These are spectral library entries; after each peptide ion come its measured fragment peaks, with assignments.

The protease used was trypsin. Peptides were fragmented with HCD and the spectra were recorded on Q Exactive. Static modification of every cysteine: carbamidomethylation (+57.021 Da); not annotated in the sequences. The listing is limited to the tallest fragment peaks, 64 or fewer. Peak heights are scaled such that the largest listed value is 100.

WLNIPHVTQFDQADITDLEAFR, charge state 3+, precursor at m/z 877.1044
183.113; 16 <internal-VT-H2O>
183.150; 9
185.129; 12
187.088; 14
197.129; 11
199.182; 22
200.142; 66 <internal-LN-CO>
201.124; 19 <internal-VT>
212.104; 18 <internal-TQ-H2O>
226.119; 15
227.104; 12
227.155; 14
227.177; 44
228.135; 23 <internal-LN>
229.119; 12 <internal-DI>
230.114; 13 <internal-TQ>
235.120; 81 <internal-PH>
237.136; 11 <internal-HV>
244.094; 14 <internal-DQ>
255.150; 61
272.177; 89 <a2>
283.144; 13
298.179; 9
300.174; 27 <b2>
305.163; 9 <y2-NH3>
311.172; 10
334.189; 24 <internal-PHV>
342.167; 11
380.162; 12
391.203; 18
393.226; 35 <y3>
397.188; 12 <b3-NH3>
414.215; 41 <b3>
435.236; 9 <internal-PHVT>
522.272; 18 <y4>
551.260; 12
563.296; 14 <internal-PHVTQ>
600.374; 9
604.307; 13
635.355; 88 <y5>
704.394; 9
710.365; 13 <internal-PHVTQF>
750.383; 37 <y6>
765.355; 13
779.370; 15
825.392; 27
851.429; 100 <y7>
931.473; 10 <b16-H2O²⁺>
953.451; 11
964.511; 58 <y8>
971.556; 58
989.509; 16
1079.542; 54 <y9>
1089.564; 9
1105.537; 11
1106.564; 10
1139.522; 11
1150.578; 36 <y10>
1261.621; 18 <y11-NH3>
1278.634; 11 <y11>
1316.646; 15
1351.691; 9 <b11>
1365.750; 25
1394.693; 11
P(correct): 99%

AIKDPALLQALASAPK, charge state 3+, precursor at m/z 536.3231
120.081; 19
127.087; 26
129.102; 25 <y1-H2O>
130.087; 5 <y1-NH3>
131.118; 5
136.075; 20
143.118; 5
147.113; 10 <y1>
149.045; 19
157.134; 19 <a2>
166.086; 8
167.055; 8
169.097; 8
169.133; 12
175.090; 20
175.119; 9
185.128; 8 <b2>
199.181; 35
203.085; 15
212.104; 5
217.789; 5
223.064; 9
226.155; 10 <y2-H2O>
227.176; 30
235.144; 7
239.096; 8
242.150; 8
244.128; 6
244.166; 35 <y2>
263.139; 5
281.051; 14
282.181; 8
299.062; 100
315.204; 5 <y3>
344.976; 12
359.028; 10
384.226; 4 <y4-H2O>
402.244; 24
412.218; 6
415.038; 25
416.036; 6
428.253; 9 <b4>
444.257; 8
444.767; 29
445.214; 6
445.733; 7
446.122; 18
446.254; 9
473.271; 13 <y5>
517.272; 8
525.303; 11 <b5>
581.305; 14
586.355; 7 <y6>
596.338; 10 <b6>
603.337; 5
629.348; 5
630.357; 16
657.391; 14 <y7>
709.422; 20 <b7>
744.365; 19
785.450; 9 <y8>
800.463; 14
843.436; 14
871.504; 20
P(correct): 99%

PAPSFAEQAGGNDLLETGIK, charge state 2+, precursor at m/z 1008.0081
141.102; 48 <a2>
147.113; 42 <y1>
157.097; 33 <internal-PS-CO>
167.082; 43 <internal-PS-H2O>
169.097; 67 <b2>
185.092; 57 <internal-PS>
201.087; 18 <internal-AE>
207.113; 11 <internal-SF-CO>
219.113; 15 <internal-FA>
235.107; 12 <internal-SF>
238.119; 14 <internal-APS-H2O>
240.098; 13 <internal-EQ-H2O>
256.129; 10 <internal-APS>
258.108; 10 <internal-EQ>
260.197; 13 <y2>
304.165; 18
306.145; 11 <internal-SFA>
314.150; 82 <internal-PSF-H2O>
317.219; 42 <y3>
329.145; 17 <internal-AEQ>
332.161; 64 <internal-PSF>
335.172; 14 <b4-H2O>
348.157; 14 <internal-FAE>
353.183; 18 <b4>
375.203; 26
385.187; 24
403.197; 55 <internal-APSF>
418.266; 100 <y4>
429.215; 10
472.255; 17 <a5>
482.240; 20 <b5-H2O>
486.234; 11
500.250; 19 <b5>
504.246; 14
514.227; 21
526.189; 12
529.300; 14 <y5-H2O>
532.241; 45 <internal-PSFAE>
543.294; 10 <a6>
547.311; 60 <y5>
549.264; 13
553.272; 11 <b6-H2O>
571.288; 20 <b6>
660.298; 22 <internal-PSFAEQ>
660.395; 29 <y6>
700.328; 15 <b7>
713.317; 10
731.334; 19
773.477; 41 <y7>
828.389; 12 <b8>
888.506; 12 <y8>
923.966; 12 <y18²⁺>
1010.499; 10
1059.568; 20 <y10>
1074.445; 11
1116.590; 95 <y11>
1187.629; 71 <y12>
1297.676; 9 <y13-H2O>
1298.658; 38 <y13-NH3>
1315.687; 20 <y13>
1426.731; 11 <y14-H2O>
1427.709; 9 <y14-NH3>
1444.731; 33 <y14>
1515.767; 28 <y15>
P(correct): 99%